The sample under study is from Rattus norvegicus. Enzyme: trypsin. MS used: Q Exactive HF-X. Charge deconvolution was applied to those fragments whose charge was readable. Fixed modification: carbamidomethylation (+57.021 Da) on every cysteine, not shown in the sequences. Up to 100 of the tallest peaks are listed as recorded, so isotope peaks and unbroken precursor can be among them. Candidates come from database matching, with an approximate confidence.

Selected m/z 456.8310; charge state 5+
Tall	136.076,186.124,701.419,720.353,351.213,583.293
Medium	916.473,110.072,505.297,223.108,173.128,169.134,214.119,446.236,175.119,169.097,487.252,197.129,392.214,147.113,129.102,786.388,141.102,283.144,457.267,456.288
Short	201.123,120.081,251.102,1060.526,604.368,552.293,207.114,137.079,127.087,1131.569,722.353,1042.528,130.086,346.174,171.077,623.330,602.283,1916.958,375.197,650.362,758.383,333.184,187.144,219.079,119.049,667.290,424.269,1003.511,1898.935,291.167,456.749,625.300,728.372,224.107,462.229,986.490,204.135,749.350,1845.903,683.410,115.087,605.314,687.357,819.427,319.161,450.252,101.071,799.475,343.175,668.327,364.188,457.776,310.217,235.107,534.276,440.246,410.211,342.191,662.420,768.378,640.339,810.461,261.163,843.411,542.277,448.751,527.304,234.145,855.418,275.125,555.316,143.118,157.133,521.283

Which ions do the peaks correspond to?
y1 +R = 175.12 | y3 +AE = 375.20 | y4 +A = 446.24 | y5 +H = 583.29 | y6 +H = 720.35 | y7 +V = 819.43 | y7++ = 410.21 | y8 +P = 916.47 | y9 +S = 1003.51 | y10 +G = 1060.53 | y11 +A = 1131.57 | y18 = 1845.90 | y19 +A = 1916.96 | b2 +LS = 201.12 | b3 +Y = 364.19 | b10 = 986.49 | y5-H2O++ = 283.14 | y10-H2O = 1042.53 | y19-H2O = 1898.94 | b3-H2O = 346.17 | b7-H2O = 687.36 | b12-NH3++ = 602.28 | b15-H2O++ = 722.35 | a2 = 173.13 | internal RPP = 351.21 | immonium H = 110.07 | immonium Y = 136.08 | immonium Y iso1 = 137.08

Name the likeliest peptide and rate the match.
{"LSYAGGRPPSYAGSPVHHAAER": "very strong"}

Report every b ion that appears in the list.
b2, b3 and b10.

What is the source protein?
SRC kinase signaling inhibitor 1 (Srcin1, Q9QXY2), residues 365 to 386 (other genes whose proteins hold it: 1).

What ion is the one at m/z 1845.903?
m/z 1845.903: y18, the last 18 residues (GGRPPSYAGSPVHHAAER), charge 1+.